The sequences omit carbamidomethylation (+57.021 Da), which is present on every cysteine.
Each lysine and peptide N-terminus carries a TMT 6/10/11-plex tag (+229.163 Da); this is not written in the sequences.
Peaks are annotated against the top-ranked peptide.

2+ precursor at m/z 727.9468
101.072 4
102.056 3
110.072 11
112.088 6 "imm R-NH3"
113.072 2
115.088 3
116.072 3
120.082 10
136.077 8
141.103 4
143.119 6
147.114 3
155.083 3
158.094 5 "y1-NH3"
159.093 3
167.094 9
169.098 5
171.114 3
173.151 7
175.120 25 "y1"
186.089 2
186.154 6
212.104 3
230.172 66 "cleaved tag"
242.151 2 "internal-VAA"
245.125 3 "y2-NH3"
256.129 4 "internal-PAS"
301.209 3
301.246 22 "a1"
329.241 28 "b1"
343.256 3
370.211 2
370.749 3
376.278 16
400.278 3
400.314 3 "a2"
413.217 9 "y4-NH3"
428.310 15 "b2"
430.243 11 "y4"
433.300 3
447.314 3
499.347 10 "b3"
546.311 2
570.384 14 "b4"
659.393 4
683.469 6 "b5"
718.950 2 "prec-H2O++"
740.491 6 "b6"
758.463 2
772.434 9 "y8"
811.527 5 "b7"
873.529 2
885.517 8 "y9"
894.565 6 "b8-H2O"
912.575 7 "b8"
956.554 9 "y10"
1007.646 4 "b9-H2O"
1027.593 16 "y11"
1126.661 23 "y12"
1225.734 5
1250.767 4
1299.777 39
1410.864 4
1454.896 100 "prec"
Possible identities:
#1 VVAALGATIPASR: 0.99
Modifications: only the fixed ones | Chemical formula: C62[13C]4H116N17[15N]O18 | Theoretical neutral mass: 1453.8820 Da | Mass error: -2.0 ppm | Protein match: IclR family transcriptional regulator (H16_B0747, Q0K380) | Observed mass: 1453.879 Da

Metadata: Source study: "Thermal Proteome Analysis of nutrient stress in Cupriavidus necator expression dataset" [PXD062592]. The sample originates from Cupriavidus necator H16. Sample conditions: strain: H16; material: cells. Digestion protease: trypsin. The experiment used Q Exactive as its mass spectrometer. Multiply charged fragments may be listed at their singly charged m/z, since the data were charge-deconvoluted.